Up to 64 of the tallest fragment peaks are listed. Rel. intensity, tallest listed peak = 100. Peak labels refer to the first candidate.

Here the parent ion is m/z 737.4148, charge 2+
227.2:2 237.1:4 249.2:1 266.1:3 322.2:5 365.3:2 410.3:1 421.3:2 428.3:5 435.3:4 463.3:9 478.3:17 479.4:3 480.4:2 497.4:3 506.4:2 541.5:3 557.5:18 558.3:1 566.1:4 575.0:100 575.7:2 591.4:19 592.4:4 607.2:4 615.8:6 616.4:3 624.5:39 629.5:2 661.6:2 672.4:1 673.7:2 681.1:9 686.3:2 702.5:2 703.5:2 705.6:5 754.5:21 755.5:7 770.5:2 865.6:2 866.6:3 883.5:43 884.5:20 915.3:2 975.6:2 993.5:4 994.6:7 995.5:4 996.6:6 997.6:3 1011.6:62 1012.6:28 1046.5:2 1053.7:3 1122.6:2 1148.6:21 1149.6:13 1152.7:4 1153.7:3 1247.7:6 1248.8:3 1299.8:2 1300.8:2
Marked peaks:
mz,ion
322.2,y2 +FR
421.3,y3 +V
478.3,y4 +G
754.5,y6 +YL
883.5,y7 +E
1011.6,y8 +Q
1148.6,y9 +H
575.0,y9 2+
1247.7,y10 +V
624.5,y10 2+
681.1,y11 2+ +L
463.3,b4
996.6,b8
1053.7,b9 +G
1152.7,b10 +V
1299.8,b11 +F
993.5,y8-H2O
994.6,y8-NH3
702.5,b6-H2O
703.5,b6-NH3
435.3,a4
591.4,y5 or b5
479.4,y4 iso1
755.5,y6 iso1
884.5,y7 iso1
995.5,y8-NH3 iso1
997.6,b8 iso1
1012.6,y8 iso1
1149.6,y9 iso1
1153.7,b10 iso1
1248.8,y10 iso1
1300.8,b11 iso1
Putative peptide: LLVHQEYLGVFR
Probability correct: 99%
Runners-up: none close
PTMs: none
Monoisotopic mass: 1472.8140 Da
Precursor error: +0.7 ppm
Share of listed intensity explained: 82%
Cleavages seen: 10 of 11
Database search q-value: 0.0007
Neutral mass: 1472.815 Da

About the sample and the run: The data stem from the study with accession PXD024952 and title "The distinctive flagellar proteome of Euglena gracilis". The sample under study is from Euglena gracilis. Proteomic study of the flagella and pellicle of the photosynthetic protist Euglena gracilis. Isolated flagellar and pellicle fractions were each compared with whole cell lysate, three replicates each, to find proteins enriched in each fraction. Recorded for this sample: strain: Z1; medium: Hutner's medium; material: flagellar fraction. The peptides result from digestion with trypsin. MS/MS on LTQ Orbitrap Velos, fragmentation by CID. Fragments were measured at unit resolution, so match them within 0.5 m/z.